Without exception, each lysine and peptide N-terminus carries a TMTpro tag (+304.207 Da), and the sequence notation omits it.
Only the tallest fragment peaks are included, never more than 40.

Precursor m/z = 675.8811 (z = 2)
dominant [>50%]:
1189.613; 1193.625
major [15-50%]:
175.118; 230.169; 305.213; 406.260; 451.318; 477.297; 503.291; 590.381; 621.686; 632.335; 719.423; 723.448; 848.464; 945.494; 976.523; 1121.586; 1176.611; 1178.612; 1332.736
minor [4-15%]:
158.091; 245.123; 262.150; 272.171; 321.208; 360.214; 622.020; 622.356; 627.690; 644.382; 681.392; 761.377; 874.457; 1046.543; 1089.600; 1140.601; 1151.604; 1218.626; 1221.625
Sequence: TALEEQLSR [99%]
PTMs: only the fixed ones
Elemental formula: C51[13C]7H100N14[15N]2O20
Theoretical neutral mass: 1349.7475 Da
Error: +0.1 ppm
Share of listed intensity explained: 42%
Bond coverage: 8 of 8
Species: Mus musculus
Neutral mass: 1349.748 Da
Order not fixed by the main ion series: none
Fragment assignments: {"y1-NH3": 158.09, "y1": 175.12, "y2-NH3": 245.12, "y2": 262.15, "cleaved tag": 305.21, "b1": 406.26, "b2": 477.30, "y4": 503.29, "b3": 590.38, "y5": 632.34, "b4": 719.42, "y6": 761.38, "b5": 848.46, "y7": 874.46, "y8": 945.49, "b6": 976.52, "b7": 1089.60}

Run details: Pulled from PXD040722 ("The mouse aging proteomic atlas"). Sample: Mus musculus. Recorded for this sample: strain: C57BL/6J; genotype: wild type; mixed in run: ages 6, 15, 24 and 30 months. The digestion used trypsin. Data were collected on Orbitrap Fusion Lumos.